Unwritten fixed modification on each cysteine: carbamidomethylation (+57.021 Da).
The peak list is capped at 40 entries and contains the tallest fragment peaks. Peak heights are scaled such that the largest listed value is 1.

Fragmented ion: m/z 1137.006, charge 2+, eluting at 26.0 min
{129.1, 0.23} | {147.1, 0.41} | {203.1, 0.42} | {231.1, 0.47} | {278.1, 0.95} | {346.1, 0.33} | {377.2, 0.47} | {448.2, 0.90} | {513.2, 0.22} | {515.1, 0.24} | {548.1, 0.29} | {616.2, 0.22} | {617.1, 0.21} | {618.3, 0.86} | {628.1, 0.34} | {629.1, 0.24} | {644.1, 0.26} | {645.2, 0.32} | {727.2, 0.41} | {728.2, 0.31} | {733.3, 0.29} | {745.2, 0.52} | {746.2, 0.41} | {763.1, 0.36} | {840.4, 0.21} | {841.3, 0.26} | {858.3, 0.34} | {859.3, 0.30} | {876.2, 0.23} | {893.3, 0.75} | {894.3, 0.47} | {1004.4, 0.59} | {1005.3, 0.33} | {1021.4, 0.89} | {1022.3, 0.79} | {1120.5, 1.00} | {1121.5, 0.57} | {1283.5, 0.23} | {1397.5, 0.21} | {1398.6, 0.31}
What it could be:
* TEDSDNTINYVQCDGLAVMK (0.99)
Mods: only the fixed ones
Matched intensity: 74%
Cleavages seen: 15 of 19
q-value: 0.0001
Source protein: Eukaryotic translation initiation factor 3 subunit H (eIF3h, Q9U9Q4)
Location: 12-31
Order taken from the database: T1-E2, S4-D5, N6-T7, G15-L16
Peak assignments:
{129.1, 0.23} <y1-H2O> | {147.1, 0.41} <y1> | {203.1, 0.42} <a2> | {231.1, 0.47} <b2> | {278.1, 0.95} <y2> | {346.1, 0.33} <b3> | {377.2, 0.47} <y3> | {448.2, 0.90} <y4> | {513.2, 0.22} <?> | {515.1, 0.24} <?> | {548.1, 0.29} <b5> | {616.2, 0.22} <?> | {617.1, 0.21} <?> | {618.3, 0.86} <y6> | {628.1, 0.34} <?> | {629.1, 0.24} <?> | {644.1, 0.26} <b6-H2O> | {645.2, 0.32} <b6-NH3> | {727.2, 0.41} <?> | {728.2, 0.31} <?> | {733.3, 0.29} <y7> | {745.2, 0.52} <b7-H2O> | {746.2, 0.41} <?> | {763.1, 0.36} <b7> | {840.4, 0.21} <?> | {841.3, 0.26} <?> | {858.3, 0.34} <b8-H2O> | {859.3, 0.30} <?> | {876.2, 0.23} <b8> | {893.3, 0.75} <y8> | {894.3, 0.47} <y8 13C> | {1004.4, 0.59} <y9-NH3> | {1005.3, 0.33} <y9-NH3 13C> | {1021.4, 0.89} <y9> | {1022.3, 0.79} <?> | {1120.5, 1.00} <y10> | {1121.5, 0.57} <y10 13C> | {1283.5, 0.23} <y11> | {1397.5, 0.21} <y12> | {1398.6, 0.31} <?>

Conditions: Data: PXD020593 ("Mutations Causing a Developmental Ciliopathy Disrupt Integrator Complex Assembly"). Species listed for the study: Drosophila melanogaster and Homo sapiens. Nuclear extracts, anti-FLAG agarose immunoprecipitation, S-Trap digestion with trypsin; nanoLC-MS/MS on C18 PepMap column, Orbitrap Fusion, positive mode top-speed DDA with ion-trap CID MS/MS, label free. Conditions of this sample: strain: S2. Proteins were subjected to digestion with trypsin. Data acquired on Orbitrap Fusion. Fragment tolerance: 0.5 m/z.